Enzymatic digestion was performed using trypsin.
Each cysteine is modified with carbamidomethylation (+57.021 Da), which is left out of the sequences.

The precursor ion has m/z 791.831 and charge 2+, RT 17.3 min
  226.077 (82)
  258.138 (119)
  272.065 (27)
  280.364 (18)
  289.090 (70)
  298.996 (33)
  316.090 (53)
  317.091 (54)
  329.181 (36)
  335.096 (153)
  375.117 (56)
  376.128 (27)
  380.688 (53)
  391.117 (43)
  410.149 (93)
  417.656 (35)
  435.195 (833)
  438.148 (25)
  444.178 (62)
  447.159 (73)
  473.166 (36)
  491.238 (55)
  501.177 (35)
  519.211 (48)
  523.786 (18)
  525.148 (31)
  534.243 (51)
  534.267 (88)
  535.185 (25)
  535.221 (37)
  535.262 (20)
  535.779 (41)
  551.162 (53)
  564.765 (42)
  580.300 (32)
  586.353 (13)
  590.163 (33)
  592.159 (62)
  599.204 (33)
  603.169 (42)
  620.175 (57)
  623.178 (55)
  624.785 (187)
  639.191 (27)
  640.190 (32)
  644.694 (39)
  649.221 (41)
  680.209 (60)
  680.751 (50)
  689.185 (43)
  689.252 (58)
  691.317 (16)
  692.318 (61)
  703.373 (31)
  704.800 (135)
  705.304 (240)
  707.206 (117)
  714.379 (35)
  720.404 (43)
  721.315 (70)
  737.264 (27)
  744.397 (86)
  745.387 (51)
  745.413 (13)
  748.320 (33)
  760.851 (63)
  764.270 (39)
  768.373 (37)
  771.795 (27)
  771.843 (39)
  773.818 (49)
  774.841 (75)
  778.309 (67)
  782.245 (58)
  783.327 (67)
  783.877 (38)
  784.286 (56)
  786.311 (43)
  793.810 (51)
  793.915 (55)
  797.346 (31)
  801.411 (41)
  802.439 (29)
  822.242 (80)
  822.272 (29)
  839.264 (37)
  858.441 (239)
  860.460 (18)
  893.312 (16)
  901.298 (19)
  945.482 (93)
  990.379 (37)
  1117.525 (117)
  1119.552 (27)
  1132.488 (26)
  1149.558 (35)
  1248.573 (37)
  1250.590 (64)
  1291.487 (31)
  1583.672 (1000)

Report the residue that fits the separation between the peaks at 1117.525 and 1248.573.
That is a gap of 131.048, so it matches methionine (M) (residue mass 131.040).

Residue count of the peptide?
It contains 15 residues.

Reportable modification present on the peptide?
No, none to report.

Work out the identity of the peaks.
mz,ion
435.195,y3
534.267,y4
744.397,y6
801.411,y7
858.441,y8
945.482,y9
1117.525,y11
1248.573,y12
624.785,y12++
704.800,y13++
748.320,y14++
335.096,b3
782.245,b8
839.264,b9
258.138,y2-NH3
317.091,b3-H2O
620.175,b6-H2O
707.206,b7-H2O
783.327,p-NH3++

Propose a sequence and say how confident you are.
  SSCMGDSGGPLVCQK (confident)

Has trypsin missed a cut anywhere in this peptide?
None present.

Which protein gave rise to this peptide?
Chymotrypsinogen B2 (CTRB2, Q6GPI1, Homo sapiens), residues 207 to 221; it is shared, with other genes numbering 2.

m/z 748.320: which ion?
m/z 748.320 = y14++; the last 14 residues (SCMGDSGGPLVCQK), charge 2+.